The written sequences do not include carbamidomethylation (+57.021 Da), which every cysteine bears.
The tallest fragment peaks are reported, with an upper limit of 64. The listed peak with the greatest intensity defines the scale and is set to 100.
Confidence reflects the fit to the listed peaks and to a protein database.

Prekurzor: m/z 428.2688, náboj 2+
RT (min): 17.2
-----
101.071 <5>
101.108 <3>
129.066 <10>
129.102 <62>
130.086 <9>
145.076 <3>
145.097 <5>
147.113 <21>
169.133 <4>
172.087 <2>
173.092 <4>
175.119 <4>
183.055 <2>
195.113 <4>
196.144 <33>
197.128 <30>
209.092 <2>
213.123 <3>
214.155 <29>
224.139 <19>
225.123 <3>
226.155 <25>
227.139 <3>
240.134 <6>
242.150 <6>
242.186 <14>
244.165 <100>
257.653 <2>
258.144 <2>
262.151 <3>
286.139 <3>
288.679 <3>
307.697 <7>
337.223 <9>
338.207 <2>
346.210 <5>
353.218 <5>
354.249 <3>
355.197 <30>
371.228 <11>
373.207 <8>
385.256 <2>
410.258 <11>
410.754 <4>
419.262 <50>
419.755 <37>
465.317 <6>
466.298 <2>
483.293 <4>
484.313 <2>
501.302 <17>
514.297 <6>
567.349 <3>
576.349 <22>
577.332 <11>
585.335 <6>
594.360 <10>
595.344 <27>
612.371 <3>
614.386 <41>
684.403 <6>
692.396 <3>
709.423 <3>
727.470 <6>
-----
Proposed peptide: AVAKLEPK
Posterior probability: 0.65
Could also be: AVALKEPK [0.25]
The order of two neighbouring residues is in doubt.
Neutral mass: 854.523 Da
Marked peaks, assuming the first:
-----
101.071 <5> unassigned
101.108 <3> immonium K
129.066 <10> unassigned
129.102 <62> y(1)-H2O
130.086 <9> y(1)-NH3
145.076 <3> unassigned
145.097 <5> unassigned
147.113 <21> y(1)
169.133 <4> unassigned
172.087 <2> unassigned
173.092 <4> unassigned
175.119 <4> unassigned
183.055 <2> unassigned
195.113 <4> unassigned
196.144 <33> unassigned
197.128 <30> unassigned
209.092 <2> unassigned
213.123 <3> unassigned
214.155 <29> a(3)
224.139 <19> b(3)-H2O
225.123 <3> unassigned
226.155 <25> y(2)-H2O
227.139 <3> y(2)-NH3
240.134 <6> unassigned
242.150 <6> b(3)
242.186 <14> int. KL
244.165 <100> y(2)
257.653 <2> unassigned
258.144 <2> unassigned
262.151 <3> unassigned
286.139 <3> unassigned
288.679 <3> unassigned
307.697 <7> y(5)(2+)
337.223 <9> unassigned
338.207 <2> unassigned
346.210 <5> b(7)-H2O(2+)
353.218 <5> b(4)-NH3
354.249 <3> unassigned
355.197 <30> y(3)-H2O
371.228 <11> int. KLE
373.207 <8> y(3)
385.256 <2> unassigned
410.258 <11> unassigned
410.754 <4> unassigned
419.262 <50> parent-H2O(2+)
419.755 <37> parent-NH3(2+)
465.317 <6> b(5)-H2O
466.298 <2> b(5)-NH3
483.293 <4> unassigned
484.313 <2> unassigned
501.302 <17> unassigned
514.297 <6> unassigned
567.349 <3> unassigned
576.349 <22> unassigned
577.332 <11> unassigned
585.335 <6> unassigned
594.360 <10> b(6)-H2O
595.344 <27> b(6)-NH3
612.371 <3> b(6)
614.386 <41> y(5)
684.403 <6> unassigned
692.396 <3> b(7)-NH3
709.423 <3> b(7)
727.470 <6> unassigned
-----

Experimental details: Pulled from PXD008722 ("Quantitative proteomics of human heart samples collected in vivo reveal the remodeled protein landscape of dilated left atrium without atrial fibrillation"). The sample was sourced from Homo sapiens. Sample conditions: material: right atrium biopsy; clinical group: mitral valve regurgitation; fraction: 2. The sample was digested using trypsin. Fragmentation: HCD; instrument: Q Exactive.